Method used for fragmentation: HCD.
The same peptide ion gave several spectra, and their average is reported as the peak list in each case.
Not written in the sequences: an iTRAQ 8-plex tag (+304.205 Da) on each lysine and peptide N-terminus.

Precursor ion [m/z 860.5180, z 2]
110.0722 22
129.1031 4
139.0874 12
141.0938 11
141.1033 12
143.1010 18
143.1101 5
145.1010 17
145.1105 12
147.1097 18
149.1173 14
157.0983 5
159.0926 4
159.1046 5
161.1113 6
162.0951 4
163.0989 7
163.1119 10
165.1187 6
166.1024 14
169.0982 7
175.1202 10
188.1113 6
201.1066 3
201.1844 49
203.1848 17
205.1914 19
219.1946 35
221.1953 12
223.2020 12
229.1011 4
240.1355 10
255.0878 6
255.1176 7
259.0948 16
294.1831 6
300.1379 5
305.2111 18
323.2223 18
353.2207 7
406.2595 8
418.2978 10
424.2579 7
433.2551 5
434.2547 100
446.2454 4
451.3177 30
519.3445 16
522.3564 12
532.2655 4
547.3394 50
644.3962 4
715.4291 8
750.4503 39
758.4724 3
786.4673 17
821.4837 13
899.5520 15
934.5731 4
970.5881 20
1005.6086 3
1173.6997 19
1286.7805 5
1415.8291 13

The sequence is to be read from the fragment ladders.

The precursor m/z of 860.5180 at charge 2+ translates to a neutral mass of 1719.021 Da.

Beginning at water plus a proton (19.018), read the y ions from the C-terminus:
y1 451.3177: +432.2999 = K(+304.21)
y2 522.3564: +71.0387 = A
y4 750.4503: +228.0939 = a gap consistent with D + L/I, or E + V, or M + P, or N + N
y5 821.4837: +71.0334 = A
y6 934.5731: +113.0894 = L/I
y7 1005.6086: +71.0355 = A
y9 1173.6997: +168.0911 = a gap consistent with A + P
y10 1286.7805: +113.0808 = L/I
Remaining mass between the last y ion and MH+: 433.25 = E with the terminal +304.21

Take a proton (1.007) as the start and read the b series from the N-terminus:
b1 434.2547: +433.2474 = E with the terminal +304.21
b2 547.3394: +113.0847 = L/I
b3 644.3962: +97.0568 = P
b4 715.4291: +71.0329 = A
b5 786.4673: +71.0382 = A
b6 899.5520: +113.0847 = L/I
b7 970.5881: +71.0361 = A

Together the steps give ELPAALA{228.0939}AK, with each open stretch written as its mass. Mass does not tell L from I, so L stands for either.

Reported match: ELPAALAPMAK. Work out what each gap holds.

PM weighs 228.093, for the gap of 228.0939.
Calculated mass 1719.021 Da; observed 1719.021 Da.

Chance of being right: 99%
What each peak is: 141.1033 PA-CO internal, 169.0982 PA internal, 201.1066 PM-CO internal, 229.1011 PM internal, 240.1355 PAA internal, 300.1379 APM internal, 305.2111 cleaved tag, 353.2207 LPAA internal, 406.2595 a1, 424.2579 PAALA internal, 434.2547 b1, 451.3177 y1, 519.3445 a2, 522.3564 y2, 547.3394 b2, 644.3962 b3, 715.4291 b4, 750.4503 y4, 758.4724 a5, 786.4673 b5, 821.4837 y5, 899.5520 b6, 934.5731 y6, 970.5881 b7, 1005.6086 y7, 1173.6997 y9, 1286.7805 y10